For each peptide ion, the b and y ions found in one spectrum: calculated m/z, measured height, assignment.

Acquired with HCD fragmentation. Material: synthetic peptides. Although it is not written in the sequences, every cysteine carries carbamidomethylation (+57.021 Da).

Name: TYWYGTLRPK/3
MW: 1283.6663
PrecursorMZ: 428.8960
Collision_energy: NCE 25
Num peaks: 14
147.113 2 y1
244.166 5 y2
265.118 22 b2
307.703 2 y5^2+
336.214 6 y6^2+
400.267 6 y3
417.745 29 y7^2+
451.198 2 b3
510.785 100 y8^2+
513.351 11 y4
592.317 21 y9^2+
614.398 9 y5
671.420 84 y6
834.483 32 y7

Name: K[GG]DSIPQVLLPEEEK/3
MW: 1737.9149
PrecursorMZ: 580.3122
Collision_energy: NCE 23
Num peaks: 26
276.155 1 y2
316.150 9 y5^2+
328.174 2 b5^2+
358.172 2 b2
372.692 8 y6^2+
392.203 22 b6^2+
405.198 1 y3
429.234 4 y7^2+
441.738 41 b7^2+
445.204 1 b3
478.769 2 y8^2+
498.280 29 b8^2+
534.241 1 y4
554.822 7 b9^2+
558.288 31 b4
591.324 15 y10^2+
631.293 100 y5
655.341 6 b5
744.377 50 y6
783.400 44 b6
857.461 56 y7
882.468 37 b7
956.530 20 y8
995.552 15 b8
1084.589 2 y9
1108.636 2 b9

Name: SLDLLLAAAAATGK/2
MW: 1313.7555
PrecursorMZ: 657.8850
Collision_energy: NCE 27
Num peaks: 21
201.123 17 b2
204.134 5 y2
305.182 11 y3
316.150 53 b3
376.219 11 y4
429.234 37 b4
447.256 14 y5
518.293 23 y6
542.318 30 b5
589.330 45 y7
614.369 1 y13^2+
655.403 11 b6
660.367 84 y8
726.440 7 b7
773.452 100 y9
797.477 4 b8
868.514 5 b9
886.536 40 y10
939.551 2 b10
999.620 9 y11
1114.647 22 y12

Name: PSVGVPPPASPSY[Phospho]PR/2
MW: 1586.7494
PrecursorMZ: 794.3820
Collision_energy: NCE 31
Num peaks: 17
185.092 7 b2
272.172 2 y2
284.160 6 b3
341.182 36 b4
440.250 24 b5
477.708 7 y8^2+
526.234 33 y9^2+
537.303 4 b6
574.760 84 y10^2+
699.286 7 y5
786.318 6 y6
857.355 4 y7
954.408 30 y8
1051.461 14 y9
1148.514 100 y10
1247.582 1 y11
1304.604 3 y12

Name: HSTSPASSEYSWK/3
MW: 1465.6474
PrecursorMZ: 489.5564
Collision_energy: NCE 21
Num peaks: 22
147.113 27 y1
255.619 100 b5^2+
291.138 35 b6^2+
292.147 5 y4^2+
333.192 6 y2
334.654 33 b7^2+
400.185 19 y6^2+
413.178 71 b4
420.224 23 y3
442.691 6 b9^2+
443.701 41 y7^2+
527.746 16 y9^2+
567.739 8 b11^2+
581.268 91 b6
583.287 78 y4
668.300 22 b7
712.330 45 y5
755.332 8 b8
799.362 61 y6
884.374 9 b9
886.394 92 y7
957.431 8 y8